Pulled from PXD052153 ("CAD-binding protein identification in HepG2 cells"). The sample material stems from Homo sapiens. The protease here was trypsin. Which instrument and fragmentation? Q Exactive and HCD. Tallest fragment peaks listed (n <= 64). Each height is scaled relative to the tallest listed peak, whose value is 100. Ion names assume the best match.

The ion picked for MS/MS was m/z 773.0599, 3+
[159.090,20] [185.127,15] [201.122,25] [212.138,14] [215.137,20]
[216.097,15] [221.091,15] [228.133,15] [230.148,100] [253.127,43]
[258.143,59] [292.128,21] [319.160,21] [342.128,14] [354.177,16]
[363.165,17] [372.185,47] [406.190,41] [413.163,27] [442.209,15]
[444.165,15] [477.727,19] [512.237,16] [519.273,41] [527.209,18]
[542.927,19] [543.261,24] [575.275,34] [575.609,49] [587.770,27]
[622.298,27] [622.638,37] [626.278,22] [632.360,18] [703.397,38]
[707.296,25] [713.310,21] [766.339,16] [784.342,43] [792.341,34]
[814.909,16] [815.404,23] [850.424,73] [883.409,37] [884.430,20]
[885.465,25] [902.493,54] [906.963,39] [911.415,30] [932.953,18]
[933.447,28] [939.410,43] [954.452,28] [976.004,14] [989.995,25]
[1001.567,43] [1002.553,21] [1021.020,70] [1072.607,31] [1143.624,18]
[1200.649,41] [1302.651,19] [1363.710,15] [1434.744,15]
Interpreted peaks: 319.160 [y3 +GDK], 406.190 [y4 +S], 519.273 [y5 +L], 632.360 [y6 +I], 703.397 [y7 +A], 902.493 [y9 +QA], 1001.567 [y10 +V], 1072.607 [y11 +A], 1143.624 [y12 +A], 1200.649 [y13 +G], 1363.710 [y14 +Y], 1434.744 [y15 +A], 258.143 [b2 +[Carbamidomethyl]-SI], 372.185 [b3 +N], 713.310 [b6 +PDE], 784.342 [b7 +A], 883.409 [b8 +V], 954.452 [b9 +A], 885.465 [y9-NH3], 354.177 [b3-H2O], 766.339 [b7-H2O], 230.148 [a2], 185.127 [AI internal], 201.122 [LS internal], 221.091 [YG internal], 228.133 [IN internal], 292.128 [AYG internal], 342.128 [PDE internal], 363.165 [AYGA internal], 413.163 [PDEA internal]
Putative peptide: [Carbamidomethyl]-SINPDEAVAYGAAVQAAILSGDK
Estimated confidence: speculative, 25%
Lower-ranked matches: other - fair, 75%
Precursor neutral mass: 2316.158 Da